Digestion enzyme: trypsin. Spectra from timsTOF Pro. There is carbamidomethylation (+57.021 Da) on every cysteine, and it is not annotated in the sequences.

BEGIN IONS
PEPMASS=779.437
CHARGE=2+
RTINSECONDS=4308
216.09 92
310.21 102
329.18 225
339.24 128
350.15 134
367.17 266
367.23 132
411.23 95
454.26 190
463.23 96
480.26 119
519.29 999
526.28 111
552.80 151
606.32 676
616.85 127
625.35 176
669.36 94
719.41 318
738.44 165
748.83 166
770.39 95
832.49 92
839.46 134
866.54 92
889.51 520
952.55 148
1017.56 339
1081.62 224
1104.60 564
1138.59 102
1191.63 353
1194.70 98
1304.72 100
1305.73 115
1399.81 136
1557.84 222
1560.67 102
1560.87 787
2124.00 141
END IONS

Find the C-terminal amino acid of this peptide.
K = lysine.

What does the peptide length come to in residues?
15 residues.

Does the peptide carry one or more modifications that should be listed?
No, there is none to report.

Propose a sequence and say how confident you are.
GPVLSSQGLLSPFQK - 0.99

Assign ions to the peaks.
216.09 -> int SQ, 310.21 -> int PVL, 339.24 -> a4, 367.23 -> b4, 454.26 -> b5, 519.29 -> y4, 552.80 -> y10++, 606.32 -> y5, 669.36 -> b7, 719.41 -> y6, 832.49 -> y7, 839.46 -> b9, 889.51 -> y8, 952.55 -> b10, 1017.56 -> y9, 1104.60 -> y10, 1191.63 -> y11, 1304.72 -> y12, 1305.73 -> y12 isotope

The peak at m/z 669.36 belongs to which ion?
m/z 669.36: b7, the first 7 residues (GPVLSSQ), charge 1+.